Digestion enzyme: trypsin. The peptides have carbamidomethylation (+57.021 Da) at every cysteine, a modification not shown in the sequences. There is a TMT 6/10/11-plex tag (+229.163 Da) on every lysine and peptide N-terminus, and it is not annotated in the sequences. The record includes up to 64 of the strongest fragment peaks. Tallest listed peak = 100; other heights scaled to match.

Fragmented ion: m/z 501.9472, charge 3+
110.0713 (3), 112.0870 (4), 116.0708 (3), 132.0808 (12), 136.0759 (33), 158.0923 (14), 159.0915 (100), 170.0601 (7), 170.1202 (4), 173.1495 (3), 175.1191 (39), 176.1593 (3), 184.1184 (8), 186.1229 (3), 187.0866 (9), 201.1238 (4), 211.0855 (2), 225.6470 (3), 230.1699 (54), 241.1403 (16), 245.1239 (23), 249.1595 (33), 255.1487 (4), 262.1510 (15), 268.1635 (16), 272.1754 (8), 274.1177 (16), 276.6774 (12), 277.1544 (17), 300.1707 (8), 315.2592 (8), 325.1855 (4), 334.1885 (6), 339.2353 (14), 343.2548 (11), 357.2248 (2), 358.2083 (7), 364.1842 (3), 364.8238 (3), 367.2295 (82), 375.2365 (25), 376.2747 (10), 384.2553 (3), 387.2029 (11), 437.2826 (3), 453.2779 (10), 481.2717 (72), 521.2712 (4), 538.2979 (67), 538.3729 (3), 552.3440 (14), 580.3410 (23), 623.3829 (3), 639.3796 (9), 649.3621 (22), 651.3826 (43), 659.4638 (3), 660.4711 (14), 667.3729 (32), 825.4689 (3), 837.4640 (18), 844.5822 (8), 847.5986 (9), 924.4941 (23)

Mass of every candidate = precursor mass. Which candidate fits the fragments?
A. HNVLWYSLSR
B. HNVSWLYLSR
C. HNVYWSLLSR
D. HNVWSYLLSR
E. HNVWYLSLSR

HNVSWLYLSR (B).

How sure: 99%
Fragment assignments:
m/z 110.07: Imm-H
m/z 112.09: Imm-R-NH3
m/z 136.08: Imm-Y
m/z 158.09: y1-NH3
m/z 159.09: Imm-W
m/z 175.12: y1
m/z 184.12: b1^2+
m/z 201.12: internal-LS
m/z 230.17: whole tag
m/z 241.14: b2^2+
m/z 245.12: y2-NH3
m/z 249.16: internal-LY-CO
m/z 262.15: y2
m/z 272.18: internal-WL-CO
m/z 274.12: internal-SW
m/z 277.15: internal-LY
m/z 300.17: internal-WL
m/z 325.19: b4-H2O^2+
m/z 334.19: b4^2+
m/z 339.24: a1
m/z 357.22: y3-H2O
m/z 358.21: y3-NH3
m/z 364.18: internal-YLS
m/z 367.23: b1
m/z 375.24: y3
m/z 387.20: internal-SWL
m/z 453.28: a2
m/z 481.27: b2
m/z 521.27: y4-NH3
m/z 538.30: y4
m/z 552.34: a3
m/z 580.34: b3
m/z 639.38: a4
m/z 649.36: b4-H2O
m/z 651.38: y5
m/z 667.37: b4
m/z 837.46: y6
m/z 924.49: y7